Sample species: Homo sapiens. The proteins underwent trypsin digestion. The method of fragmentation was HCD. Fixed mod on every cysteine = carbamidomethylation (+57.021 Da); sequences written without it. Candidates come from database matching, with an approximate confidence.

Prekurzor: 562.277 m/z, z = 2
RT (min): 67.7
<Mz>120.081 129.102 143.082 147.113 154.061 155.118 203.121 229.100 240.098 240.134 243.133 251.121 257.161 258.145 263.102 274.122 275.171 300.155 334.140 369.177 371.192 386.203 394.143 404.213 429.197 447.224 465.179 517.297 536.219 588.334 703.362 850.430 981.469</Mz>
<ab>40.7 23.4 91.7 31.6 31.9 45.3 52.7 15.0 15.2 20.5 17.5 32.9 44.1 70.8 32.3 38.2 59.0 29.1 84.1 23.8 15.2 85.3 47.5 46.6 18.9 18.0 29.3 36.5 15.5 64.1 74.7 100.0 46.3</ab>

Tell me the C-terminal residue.
Lysine, i.e. K.

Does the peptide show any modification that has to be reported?
Modified: yes (carbamylation on the N-terminus).

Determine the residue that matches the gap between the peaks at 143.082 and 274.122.
Delta = 131.040; match: methionine (M) (residue mass 131.040).

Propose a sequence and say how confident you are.
(carb)-VMFDALEQK [99%]

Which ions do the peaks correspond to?
immonium F = 120.081, y1-H2O+ = 129.102, b1+ = 143.082, y1+ = 147.113, internal LE = 243.133, y2-H2O+ = 257.161, y2-NH3+ = 258.145, internal FD = 263.102, b2+ = 274.122, y2+ = 275.171, internal DAL = 300.155, internal FDA = 334.140, internal LEQ = 371.192, y3-H2O+ = 386.203, internal MFD = 394.143, y3+ = 404.213, internal DALE = 429.197, internal FDAL = 447.224, internal MFDA = 465.179, y4+ = 517.297, b4+ = 536.219, y5+ = 588.334, y6+ = 703.362, y7+ = 850.430, y8+ = 981.469

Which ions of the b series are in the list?
b1, b2 and b4.

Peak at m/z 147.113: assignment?
Ion y1+ is the peak at m/z 147.113: the last residue (K), charge 1+.